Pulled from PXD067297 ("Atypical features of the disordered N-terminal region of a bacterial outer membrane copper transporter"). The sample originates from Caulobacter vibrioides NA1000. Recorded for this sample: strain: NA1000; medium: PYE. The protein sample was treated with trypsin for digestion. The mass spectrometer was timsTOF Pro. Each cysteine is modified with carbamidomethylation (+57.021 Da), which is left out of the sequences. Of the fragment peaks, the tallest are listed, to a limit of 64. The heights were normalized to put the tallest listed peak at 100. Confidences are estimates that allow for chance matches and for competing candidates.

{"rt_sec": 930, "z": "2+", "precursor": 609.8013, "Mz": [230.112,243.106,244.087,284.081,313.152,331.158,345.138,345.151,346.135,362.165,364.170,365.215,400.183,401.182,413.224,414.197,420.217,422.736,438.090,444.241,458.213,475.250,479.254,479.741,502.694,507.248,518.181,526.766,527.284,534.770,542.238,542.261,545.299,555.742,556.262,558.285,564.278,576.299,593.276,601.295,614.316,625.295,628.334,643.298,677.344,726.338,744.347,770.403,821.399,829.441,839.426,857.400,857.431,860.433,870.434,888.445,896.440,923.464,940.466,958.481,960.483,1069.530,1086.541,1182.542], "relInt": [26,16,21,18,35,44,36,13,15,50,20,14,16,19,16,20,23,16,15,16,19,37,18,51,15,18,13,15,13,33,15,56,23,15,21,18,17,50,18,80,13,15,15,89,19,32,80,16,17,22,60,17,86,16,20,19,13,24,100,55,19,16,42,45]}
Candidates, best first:
  DKSPNTTITQN, 99%
PTMs: none
Molecular formula: C49H83N15O21
Precursor error: -0.6 ppm
Matched intensity: 70%
Bond coverage: 7 of 10
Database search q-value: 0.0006
Protein: OAR protein (CCNA_00974, A0A0H3C6X0)
Residues: 287-297
Taxon: Caulobacter vibrioides
Specificity: one end was not made by the enzyme
Residues the ladder does not order: D1-S3, P4-N5
Peak labels:
ion	m/z
TQ internal	230.112
y2-H2O	243.106
b3-H2O	313.152
b3	331.158
y3-NH3	345.138
y3	362.165
b7-NH3^2+	364.170
SPNT internal	400.183
PNTT internal	414.197
b8-H2O^2+	420.217
TITQ internal	444.241
y4	475.250
b9^2+	479.741
PNTTI internal	527.284
b10-H2O^2+	534.770
b5	542.261
y5-H2O	558.285
y5	576.299
prec-NH3^2+	601.295
b6-H2O	625.295
b6	643.298
y6	677.344
b7-H2O	726.338
b7	744.347
a8	829.441
b8-H2O	839.426
b8	857.431
y8-H2O	870.434
y8	888.445
b9-H2O	940.466
b9	958.481
b10-NH3	1069.530
b10	1086.541